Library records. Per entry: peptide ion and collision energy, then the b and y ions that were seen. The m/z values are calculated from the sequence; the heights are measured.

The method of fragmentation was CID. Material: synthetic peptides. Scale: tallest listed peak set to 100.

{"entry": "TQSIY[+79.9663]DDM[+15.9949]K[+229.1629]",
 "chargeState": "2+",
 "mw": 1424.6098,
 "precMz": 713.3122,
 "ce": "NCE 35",
 "productMz": [996.395, 1196.511, 598.759, 673.259, 753.365, 376.276, 523.311, 638.338, 1109.479, 230.114, 555.243, 377.186, 903.313, 317.146, 788.286, 662.788, 1050.349, 498.701, 430.230],
 "int": [100, 91, 77, 69, 40, 34, 30, 28, 28, 27, 15, 13, 12, 11, 9, 8, 8, 7, 5],
 "label": ["y(5)", "y(7)", "y(7)^2", "b(5)", "y(4)", "y(1)", "y(2)", "y(3)", "y(6)", "b(2)", "y(6)^2", "y(4)^2", "b(7)", "b(3)", "b(6)", "y(8)^2", "b(8)", "y(5)^2", "b(4)"]}

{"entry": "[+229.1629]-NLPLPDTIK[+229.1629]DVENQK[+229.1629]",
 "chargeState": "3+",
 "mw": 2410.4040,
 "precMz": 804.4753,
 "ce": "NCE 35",
 "productMz": [978.064, 766.956, 783.469, 872.996, 457.297, 879.514, 344.213, 846.488, 618.377, 667.434, 897.524, 961.515, 659.890, 747.420, 954.546, 376.276, 725.955, 833.003, 1018.575, 1034.606, 716.432, 1318.773, 929.538, 504.334, 554.350, 980.561, 1093.646, 824.470, 1450.903, 1744.984, 764.487, 1532.905, 1565.930],
 "int": [100, 81, 74, 59, 49, 46, 38, 32, 24, 21, 20, 19, 14, 14, 13, 11, 11, 11, 11, 10, 7, 7, 5, 4, 4, 4, 3, 2, 2, 2, 1, 1, 1],
 "label": ["y(13)^2", "y(9)^2", "b(10)^2", "y(11)^2", "b(2)", "b(6)", "b(1)", "y(5)", "y(3)", "b(4)", "b(12)^2", "y(6)", "y(7)^2", "y(4)", "b(13)^2", "y(1)", "b(9)^2", "b(11)^2", "b(14)^2", "y(14)^2", "y(8)^2", "y(7)", "y(12)^2", "y(2)", "b(3)", "b(7)", "b(8)", "y(10)^2", "b(9)", "y(11)", "b(5)", "y(9)", "b(10)"]}

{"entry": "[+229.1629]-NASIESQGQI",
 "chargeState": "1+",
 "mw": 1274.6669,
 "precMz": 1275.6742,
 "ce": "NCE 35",
 "productMz": [1144.580, 744.409, 959.500, 831.441, 1016.521, 615.366, 502.282, 415.250, 932.468, 861.431],
 "int": [100, 70, 62, 29, 26, 21, 17, 8, 2, 1],
 "label": ["b(9)", "b(5)", "b(7)", "b(6)", "b(8)", "b(4)", "b(3)", "b(2)", "y(9)", "y(8)"]}

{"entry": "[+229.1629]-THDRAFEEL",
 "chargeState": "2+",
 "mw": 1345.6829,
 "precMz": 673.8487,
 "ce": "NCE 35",
 "productMz": [764.394, 583.304, 608.293, 543.780, 479.259, 1016.480, 370.206, 405.725, 879.421, 331.218, 468.277, 440.214, 739.405, 1086.553, 508.743, 957.510],
 "int": [100, 93, 91, 63, 20, 20, 11, 11, 11, 9, 9, 4, 4, 4, 2, 2],
 "label": ["y(6)", "b(3)", "y(5)", "b(7)^2", "b(6)^2", "y(8)", "b(4)^2", "b(5)^2", "y(7)", "b(1)", "b(2)", "y(7)^2", "b(4)", "b(7)", "y(8)^2", "b(6)"]}

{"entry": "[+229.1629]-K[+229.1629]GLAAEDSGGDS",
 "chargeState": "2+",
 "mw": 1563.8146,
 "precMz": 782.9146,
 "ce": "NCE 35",
 "productMz": [730.393, 572.342, 514.829, 672.880, 615.858, 644.450, 828.571, 587.428, 757.534, 899.608, 1028.651, 1143.677],
 "int": [100, 72, 12, 11, 10, 9, 5, 4, 4, 3, 3, 3],
 "label": ["b(11)^2", "b(7)^2", "b(6)^2", "b(10)^2", "b(8)^2", "b(2)", "b(4)", "b(1)", "b(3)", "b(5)", "b(6)", "b(7)"]}

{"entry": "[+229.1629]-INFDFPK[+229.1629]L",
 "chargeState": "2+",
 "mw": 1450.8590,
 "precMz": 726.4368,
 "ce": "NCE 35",
 "productMz": [660.889, 719.393, 733.481, 604.366, 586.413, 1109.619, 866.461, 343.254, 457.297, 848.508, 489.360, 995.576, 555.313, 498.292, 963.514],
 "int": [100, 85, 77, 60, 41, 29, 21, 18, 14, 11, 10, 10, 5, 4, 3],
 "label": ["b(7)^2", "b(4)", "y(4)", "b(3)", "y(3)", "y(7)", "b(5)", "b(1)", "b(2)", "y(5)", "y(2)", "y(6)", "y(7)^2", "y(6)^2", "b(6)"]}

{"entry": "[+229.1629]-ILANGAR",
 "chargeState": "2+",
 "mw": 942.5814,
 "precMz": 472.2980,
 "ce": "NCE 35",
 "productMz": [175.119, 601.342, 641.418, 769.477, 456.338, 343.254, 698.440, 527.375, 488.258, 303.178, 417.220, 246.156, 244.632, 301.174, 209.114],
 "int": [100, 81, 79, 66, 48, 47, 42, 35, 23, 11, 8, 3, 2, 2, 1],
 "label": ["y(1)", "y(6)", "b(4)", "b(6)", "b(2)", "b(1)", "b(5)", "b(3)", "y(5)", "y(3)", "y(4)", "y(2)", "y(5)^2", "y(6)^2", "y(4)^2"]}

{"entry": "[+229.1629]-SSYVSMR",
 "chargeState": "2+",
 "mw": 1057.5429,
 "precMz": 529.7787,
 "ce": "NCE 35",
 "productMz": [753.398, 666.366, 175.119, 567.298, 884.439, 742.355, 655.323, 317.202, 404.234, 492.260, 393.191, 306.159, 246.634, 328.165, 371.681],
 "int": [100, 84, 46, 44, 44, 28, 19, 14, 13, 13, 9, 4, 3, 2, 1],
 "label": ["b(5)", "b(4)", "y(1)", "b(3)", "b(6)", "y(6)", "y(5)", "b(1)", "b(2)", "y(4)", "y(3)", "y(2)", "y(4)^2", "y(5)^2", "y(6)^2"]}

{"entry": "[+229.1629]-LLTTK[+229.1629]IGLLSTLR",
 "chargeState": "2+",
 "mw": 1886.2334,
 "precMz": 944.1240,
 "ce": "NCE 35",
 "productMz": [1431.910, 759.472, 1544.994, 773.000, 872.556, 1128.776, 1015.692, 706.486, 343.254, 1330.862, 456.338, 857.068, 1713.129, 1229.814, 649.944, 1298.881, 1411.965, 800.526, 557.386, 589.367, 750.002, 476.283, 716.458, 1185.797, 593.402, 702.451, 658.434, 564.891, 1498.997, 665.935, 1600.045, 615.411, 389.251, 288.203, 436.782],
 "int": [100, 92, 92, 63, 60, 57, 54, 51, 46, 45, 44, 44, 37, 36, 34, 32, 30, 29, 27, 23, 22, 21, 21, 20, 15, 15, 13, 12, 12, 11, 8, 7, 6, 2, 1],
 "label": ["y(11)", "y(7)", "y(12)", "y(12)^2", "y(8)", "b(6)", "b(5)", "b(9)^2", "b(1)", "y(10)", "b(2)", "b(12)^2", "b(12)", "y(9)", "b(8)^2", "b(8)", "b(9)", "b(11)^2", "b(3)", "y(5)", "b(10)^2", "y(4)", "y(11)^2", "b(7)", "b(7)^2", "y(6)", "b(4)", "b(6)^2", "b(10)", "y(10)^2", "b(11)", "y(9)^2", "y(3)", "y(2)", "y(8)^2"]}

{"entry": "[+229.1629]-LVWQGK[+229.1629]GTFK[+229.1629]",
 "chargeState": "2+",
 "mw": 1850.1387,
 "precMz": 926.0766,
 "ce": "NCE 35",
 "productMz": [1095.693, 1409.831, 705.419, 756.461, 442.323, 754.953, 343.254, 681.413, 1508.899, 1170.740, 628.402, 1223.751, 376.276, 523.344, 548.350, 738.442, 1475.877, 1328.809, 1038.671, 612.379, 624.392, 664.908, 813.482, 1227.761, 519.839, 585.874, 614.384],
 "int": [100, 89, 83, 80, 75, 71, 50, 50, 44, 36, 34, 34, 32, 24, 23, 19, 19, 18, 17, 14, 12, 12, 12, 10, 5, 4, 4],
 "label": ["y(6)", "y(8)", "y(8)^2", "b(4)", "b(2)", "y(9)^2", "b(1)", "y(4)", "y(9)", "b(6)", "b(3)", "y(7)", "y(1)", "y(2)", "y(6)^2", "b(9)^2", "b(9)", "b(8)", "y(5)", "y(7)^2", "y(3)", "b(8)^2", "b(5)", "b(7)", "y(5)^2", "b(6)^2", "b(7)^2"]}

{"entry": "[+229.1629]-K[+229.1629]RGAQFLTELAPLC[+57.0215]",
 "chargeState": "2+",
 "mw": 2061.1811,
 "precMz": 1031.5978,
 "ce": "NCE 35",
 "productMz": [745.448, 837.509, 801.990, 942.577, 1674.010, 886.035, 680.927, 389.185, 999.646, 1489.889, 630.403, 1602.973, 1259.799, 871.588, 1146.715, 460.222, 573.307, 587.428, 743.529, 1360.847, 803.397, 1475.767, 800.551, 916.481],
 "int": [100, 84, 58, 50, 34, 22, 11, 10, 9, 9, 8, 8, 6, 4, 4, 3, 3, 3, 3, 3, 2, 2, 1, 1],
 "label": ["b(9)^2", "b(11)^2", "b(10)^2", "b(13)^2", "b(11)", "b(12)^2", "b(8)^2", "y(3)", "b(5)", "b(9)", "b(7)^2", "b(10)", "b(7)", "b(4)", "b(6)", "y(4)", "y(5)", "b(1)", "b(2)", "b(8)", "y(7)", "y(13)", "b(3)", "y(8)"]}

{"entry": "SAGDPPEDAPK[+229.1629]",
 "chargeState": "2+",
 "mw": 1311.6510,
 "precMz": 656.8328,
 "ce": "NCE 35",
 "productMz": [491.774, 473.328, 840.337, 544.366, 577.798, 885.488, 982.541, 549.287, 769.300, 331.125, 613.317],
 "int": [100, 11, 7, 5, 4, 3, 3, 2, 2, 1, 1],
 "label": ["y(7)^2", "y(2)", "b(9)", "y(3)", "y(9)^2", "y(6)", "y(7)", "y(8)^2", "b(8)", "b(4)", "y(10)^2"]}